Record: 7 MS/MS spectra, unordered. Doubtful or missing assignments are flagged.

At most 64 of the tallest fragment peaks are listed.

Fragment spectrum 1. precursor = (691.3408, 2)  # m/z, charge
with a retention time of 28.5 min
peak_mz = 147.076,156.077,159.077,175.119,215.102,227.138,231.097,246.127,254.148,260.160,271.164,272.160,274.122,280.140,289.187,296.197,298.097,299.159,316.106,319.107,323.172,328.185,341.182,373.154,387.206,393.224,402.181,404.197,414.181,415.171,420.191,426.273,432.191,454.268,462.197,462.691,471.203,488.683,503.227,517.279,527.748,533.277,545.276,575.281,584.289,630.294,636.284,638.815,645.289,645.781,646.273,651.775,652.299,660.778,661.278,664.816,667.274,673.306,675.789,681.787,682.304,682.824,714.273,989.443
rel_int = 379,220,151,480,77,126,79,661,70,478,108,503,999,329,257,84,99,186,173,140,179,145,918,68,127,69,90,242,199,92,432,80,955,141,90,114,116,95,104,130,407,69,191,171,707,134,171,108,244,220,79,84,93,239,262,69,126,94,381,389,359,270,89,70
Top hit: AAHIFNEALVC[Carbamidomethyl]H
Confidence: weak, 50%
Next best: other (weak, 50%)
Ion assignments: 280.14 is b3, 682.82 is precursor-NH3++, 156.08 is y1, 316.11 is y2, 298.10 is y2-H2O, 415.17 is y3, 989.44 is y8, 393.22 is b4

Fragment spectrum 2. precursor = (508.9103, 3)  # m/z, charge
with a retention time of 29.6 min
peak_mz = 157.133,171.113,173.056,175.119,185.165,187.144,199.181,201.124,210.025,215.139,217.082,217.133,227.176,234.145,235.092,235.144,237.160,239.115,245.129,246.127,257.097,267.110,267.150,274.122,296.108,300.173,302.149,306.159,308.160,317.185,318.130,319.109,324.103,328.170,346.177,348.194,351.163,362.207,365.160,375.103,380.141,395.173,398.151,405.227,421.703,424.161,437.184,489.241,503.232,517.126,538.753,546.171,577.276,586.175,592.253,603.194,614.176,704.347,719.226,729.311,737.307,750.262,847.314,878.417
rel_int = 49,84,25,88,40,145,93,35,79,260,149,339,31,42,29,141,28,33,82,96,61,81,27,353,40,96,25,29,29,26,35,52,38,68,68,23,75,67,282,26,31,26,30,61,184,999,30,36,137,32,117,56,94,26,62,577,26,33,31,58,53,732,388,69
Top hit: HEMPPHIYAITDT
Confidence: very strong, 99%
Next best: nothing close
Ion assignments: 365.16 is b6++, 421.70 is b7++, 217.08 is y2-H2O, 503.23 is b8++, 538.75 is b9++, 267.11 is b2, 592.25 is b5, 729.31 is b6, 318.13 is y3-H2O, 239.12 is a2, 380.14 is b3-H2O, 398.15 is b3, 235.09 is y2

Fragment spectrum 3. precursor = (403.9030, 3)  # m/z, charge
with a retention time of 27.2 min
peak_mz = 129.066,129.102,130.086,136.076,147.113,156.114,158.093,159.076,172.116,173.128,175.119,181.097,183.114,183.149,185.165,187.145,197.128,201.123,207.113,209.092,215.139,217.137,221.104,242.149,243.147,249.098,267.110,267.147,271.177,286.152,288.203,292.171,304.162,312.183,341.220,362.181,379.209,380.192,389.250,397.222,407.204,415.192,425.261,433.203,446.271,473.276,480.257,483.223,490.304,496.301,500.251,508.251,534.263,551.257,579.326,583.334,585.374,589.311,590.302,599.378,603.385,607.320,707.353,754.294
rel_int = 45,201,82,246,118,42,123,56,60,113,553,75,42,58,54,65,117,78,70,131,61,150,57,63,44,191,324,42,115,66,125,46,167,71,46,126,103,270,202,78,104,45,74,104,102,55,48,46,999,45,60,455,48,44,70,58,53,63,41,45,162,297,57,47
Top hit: EHLQVITTLR
Confidence: very strong, 99%
Next best: nothing close
Ion assignments: 490.30 is y4, 175.12 is y1, 508.25 is b4, 267.11 is b2, 607.32 is b5, 380.19 is b3, 389.25 is y3, 249.10 is b2-H2O, 304.16 is b5++, 603.39 is y5, 362.18 is b3-H2O, 288.20 is y2, 158.09 is y1-NH3, 197.13 is internal IT-H2O, 271.18 is y2-NH3, 379.21 is internal HLQ, 579.33 is a5, 187.15 is internal IT-CO, 589.31 is b5-H2O, 242.15 is internal LQ, 215.14 is internal IT, 473.28 is y4-NH3, 585.37 is y5-H2O, 480.26 is a4, 341.22 is internal LQV, 590.30 is b5-NH3

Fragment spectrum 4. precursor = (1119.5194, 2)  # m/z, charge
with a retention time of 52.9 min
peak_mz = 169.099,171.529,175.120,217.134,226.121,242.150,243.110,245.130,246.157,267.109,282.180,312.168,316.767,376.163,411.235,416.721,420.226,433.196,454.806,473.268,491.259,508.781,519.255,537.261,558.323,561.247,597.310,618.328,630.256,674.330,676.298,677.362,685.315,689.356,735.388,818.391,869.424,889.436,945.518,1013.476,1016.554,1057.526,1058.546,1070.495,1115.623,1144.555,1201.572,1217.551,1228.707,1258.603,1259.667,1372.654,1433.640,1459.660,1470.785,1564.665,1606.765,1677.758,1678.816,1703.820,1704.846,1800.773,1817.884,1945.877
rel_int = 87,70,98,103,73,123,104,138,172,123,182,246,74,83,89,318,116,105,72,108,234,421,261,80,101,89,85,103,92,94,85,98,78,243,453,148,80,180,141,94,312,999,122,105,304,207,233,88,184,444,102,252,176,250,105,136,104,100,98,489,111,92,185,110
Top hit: MPFGQLMSEFGGSGTGGWVHGV
Confidence: strong, 90%
Next best: nothing close
Ion assignments: 312.17 is y3, 1433.64 is y15, 1564.67 is y16, 1070.50 is y12, 433.20 is b4, 1677.76 is y17, 1013.48 is y11, 674.33 is b6, 411.24 is y4, 561.25 is b5, 1217.55 is y13, 597.31 is y5, 376.16 is b3, 869.42 is y9

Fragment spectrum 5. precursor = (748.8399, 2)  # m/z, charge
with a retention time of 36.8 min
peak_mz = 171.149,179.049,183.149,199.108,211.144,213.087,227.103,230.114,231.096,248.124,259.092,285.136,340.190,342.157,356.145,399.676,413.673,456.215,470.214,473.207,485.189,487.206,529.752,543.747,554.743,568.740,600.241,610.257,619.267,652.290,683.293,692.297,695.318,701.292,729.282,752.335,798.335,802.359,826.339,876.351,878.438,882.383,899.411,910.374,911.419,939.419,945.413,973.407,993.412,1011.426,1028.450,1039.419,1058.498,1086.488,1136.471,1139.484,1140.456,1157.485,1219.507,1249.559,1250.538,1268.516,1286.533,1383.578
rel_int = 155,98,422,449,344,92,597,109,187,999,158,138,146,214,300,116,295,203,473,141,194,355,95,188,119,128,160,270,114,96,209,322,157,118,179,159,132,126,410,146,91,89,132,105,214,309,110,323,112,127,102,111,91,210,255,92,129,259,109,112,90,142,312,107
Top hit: LPEEEFGHFYTQ
Confidence: very strong, 99%
Next best: nothing close
Ion assignments: 248.12 is y2, 227.10 is internal PE, 470.21 is b8++, 199.11 is internal PE-CO, 183.15 is a2, 211.14 is b2, 692.30 is y11++, 1286.53 is y10, 939.42 is b8, 356.15 is internal PEE, 1157.49 is y9, 342.16 is internal FGH, 1086.49 is b9, 683.29 is y11-H2O++, 485.19 is internal PEEE, 543.75 is b9++, 231.10 is y2-NH3, 752.34 is y6, 259.09 is internal EE, 695.32 is y5, 340.19 is b3, 1268.52 is y10-H2O, 285.14 is internal HF, 899.41 is y7, 1140.46 is y9-NH3, 1011.43 is y8-NH3, 802.36 is b7, 1249.56 is b10, 230.11 is y2-H2O, 1383.58 is y11, 1028.45 is y8, 1139.48 is y9-H2O, 1058.50 is a9, 882.38 is y7-NH3

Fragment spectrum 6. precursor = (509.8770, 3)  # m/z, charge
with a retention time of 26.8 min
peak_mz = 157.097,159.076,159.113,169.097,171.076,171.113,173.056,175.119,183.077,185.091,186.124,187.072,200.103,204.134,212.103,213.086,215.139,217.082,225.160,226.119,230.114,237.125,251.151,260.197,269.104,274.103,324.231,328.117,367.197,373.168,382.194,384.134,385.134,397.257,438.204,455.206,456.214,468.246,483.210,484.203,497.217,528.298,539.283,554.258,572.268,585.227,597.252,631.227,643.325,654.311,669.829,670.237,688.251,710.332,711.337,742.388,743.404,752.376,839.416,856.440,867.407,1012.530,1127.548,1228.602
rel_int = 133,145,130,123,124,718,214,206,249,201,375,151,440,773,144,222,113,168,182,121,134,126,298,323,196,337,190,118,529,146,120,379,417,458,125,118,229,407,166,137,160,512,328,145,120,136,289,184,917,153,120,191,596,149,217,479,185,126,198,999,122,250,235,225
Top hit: FSVSGEGEGDATYGK, carrying an aluminium ion in place of three protons (+23.958 Da) at an undetermined site
Confidence: strong, 90%
Next best: nothing close
Ion assignments: 204.13 is y2, 688.25 is b7, 367.20 is y3, 468.25 is y4, 186.12 is y2-H2O, 539.28 is y5, 711.34 is y7, 670.24 is b7-H2O, 631.23 is b6, 654.31 is y6

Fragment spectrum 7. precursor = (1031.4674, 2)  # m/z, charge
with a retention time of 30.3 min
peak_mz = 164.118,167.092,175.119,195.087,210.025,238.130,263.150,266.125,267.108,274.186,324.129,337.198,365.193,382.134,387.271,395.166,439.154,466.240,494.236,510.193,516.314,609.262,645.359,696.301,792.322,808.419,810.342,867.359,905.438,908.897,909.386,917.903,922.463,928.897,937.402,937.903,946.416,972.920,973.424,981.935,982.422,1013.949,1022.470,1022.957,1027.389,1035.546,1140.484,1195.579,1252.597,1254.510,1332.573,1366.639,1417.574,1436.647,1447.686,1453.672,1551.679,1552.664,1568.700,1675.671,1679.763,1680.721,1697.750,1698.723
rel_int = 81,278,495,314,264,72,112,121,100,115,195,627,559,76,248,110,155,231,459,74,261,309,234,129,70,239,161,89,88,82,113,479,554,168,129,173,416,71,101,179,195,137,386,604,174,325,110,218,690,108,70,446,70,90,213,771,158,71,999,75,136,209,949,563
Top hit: VAGHEDSNGC[Carbamidomethyl]INYEELVR
Confidence: very strong, 99%
Next best: nothing close
Ion assignments: 1568.70 is y13, 1697.75 is y14, 1453.67 is y12, 1252.60 is y10, 337.20 is a4, 1022.96 is precursor-NH3++, 365.19 is b4, 922.46 is y7, 175.12 is y1, 917.90 is y15++, 494.24 is b5, 1366.64 is y11, 946.42 is y16++, 1022.47 is precursor-H2O++, 1035.55 is y8, 195.09 is internal GH, 609.26 is b6, 167.09 is internal GH-CO, 516.31 is y4, 387.27 is y3, 808.42 is y6, 645.36 is y5, 466.24 is a5, 1195.58 is y9, 1680.72 is y14-NH3, 324.13 is internal GHE, 981.94 is y17++, 1027.39 is b10, 937.90 is y16-NH3++, 810.34 is b8, 1551.68 is y13-NH3, 439.15 is internal GHED, 937.40 is y16-H2O++, 266.13 is internal AGH, 274.19 is y2, 909.39 is y15-NH3++, 395.17 is internal AGHE, 1254.51 is b12, 973.42 is y17-NH3++, 267.11 is internal HE, 1436.65 is y12-NH3, 867.36 is b9, 905.44 is y7-NH3, 908.90 is y15-H2O++, 382.13 is internal HED, 1675.67 is b15, 972.92 is y17-H2O++, 792.32 is b8-H2O, 1417.57 is b13

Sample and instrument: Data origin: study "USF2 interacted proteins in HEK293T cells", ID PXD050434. The sample under study is from Homo sapiens. Sample conditions: strain: HEK293T; material: cells; genotype: overexpression of GFP-USF2; treatment: GFP-Trap pull-down (bait GFP-USF2); extract: GFP-Trap eluate. The peptides come from proteins digested with trypsin. The fragmentation method was HCD, and the measurements were made on Orbitrap Exploris 240.